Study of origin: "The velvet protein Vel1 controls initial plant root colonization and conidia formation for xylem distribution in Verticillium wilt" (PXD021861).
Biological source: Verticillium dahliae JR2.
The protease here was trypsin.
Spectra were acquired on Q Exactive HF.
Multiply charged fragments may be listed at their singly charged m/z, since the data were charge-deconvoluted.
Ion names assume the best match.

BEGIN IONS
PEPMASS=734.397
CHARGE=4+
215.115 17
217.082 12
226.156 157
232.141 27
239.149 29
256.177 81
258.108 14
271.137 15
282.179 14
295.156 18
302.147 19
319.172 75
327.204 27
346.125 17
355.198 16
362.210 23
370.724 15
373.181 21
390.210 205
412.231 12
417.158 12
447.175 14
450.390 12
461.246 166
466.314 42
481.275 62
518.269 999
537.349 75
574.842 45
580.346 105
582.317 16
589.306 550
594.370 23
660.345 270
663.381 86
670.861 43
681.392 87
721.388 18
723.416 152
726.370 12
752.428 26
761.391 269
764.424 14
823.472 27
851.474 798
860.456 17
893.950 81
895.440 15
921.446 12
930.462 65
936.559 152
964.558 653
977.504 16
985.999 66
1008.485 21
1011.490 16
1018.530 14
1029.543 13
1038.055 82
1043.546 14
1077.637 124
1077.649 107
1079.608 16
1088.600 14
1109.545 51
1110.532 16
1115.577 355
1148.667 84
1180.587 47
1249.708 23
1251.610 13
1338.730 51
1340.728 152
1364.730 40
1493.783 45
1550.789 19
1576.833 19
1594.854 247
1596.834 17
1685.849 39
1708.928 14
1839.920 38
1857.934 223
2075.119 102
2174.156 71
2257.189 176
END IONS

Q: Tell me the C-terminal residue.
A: Arginine, R.

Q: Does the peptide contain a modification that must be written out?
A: No modifications to list.

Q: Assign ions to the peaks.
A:
  518.269 y(6)
  851.474 b(8)
  964.558 b(9)
  589.306 y(7)
  1115.577 y(13)
  660.345 y(8)
  761.391 y(9)
  1594.854 b(15)
  1857.934 y(20)
  390.210 y(4)
  2257.189 b(22)-H2O
  461.246 y(5)
  226.156 internal PK
  936.559 a(9)
  1340.728 y(15)
  723.416 b(7)
  1077.637 b(10)
  580.346 internal PKPSAV
  2075.119 b(20)
  1148.667 b(11)
  1038.055 b(20)++
  893.950 y(19)++
  256.177 b(2)
  537.349 b(5)
  319.172 y(3)
  2174.156 b(21)
  985.999 y(21)++
  481.275 internal PKPSA
  574.842 b(11)++
  1493.783 b(14)
  670.861 y(15)++
  466.314 b(4)
  1364.730 b(13)
  1685.849 y(18)
  1839.920 y(20)-H2O
  239.149 b(2)-NH3
  232.141 y(2)
  327.204 internal TPK
  1249.708 b(12)
  594.370 b(6)
  362.210 b(7)++
  373.181 y(4)-NH3
  302.147 y(3)-NH3
  1576.833 b(15)-H2O
  295.156 y(7)++
  721.388 y(16)++
  346.125 internal TDE
  215.115 y(2)-NH3
  860.456 y(10)
  977.504 y(21)-NH3++
  355.198 internal PSAV
  271.137 internal AAGA
  1018.530 y(12)
  282.179 internal PIA
  447.175 internal TDET
  258.108 internal EQ
  1029.543 b(20)-NH3++
  217.082 internal TD
  417.158 internal ATDE

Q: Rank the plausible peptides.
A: VRPIAGEQILATDETPKPSAVTAAGAASGR (0.99)

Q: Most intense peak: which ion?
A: It is y(6) at m/z 518.269: the last 6 residues (GAASGR), charge 1+.

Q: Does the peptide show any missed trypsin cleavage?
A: Zero missed sites.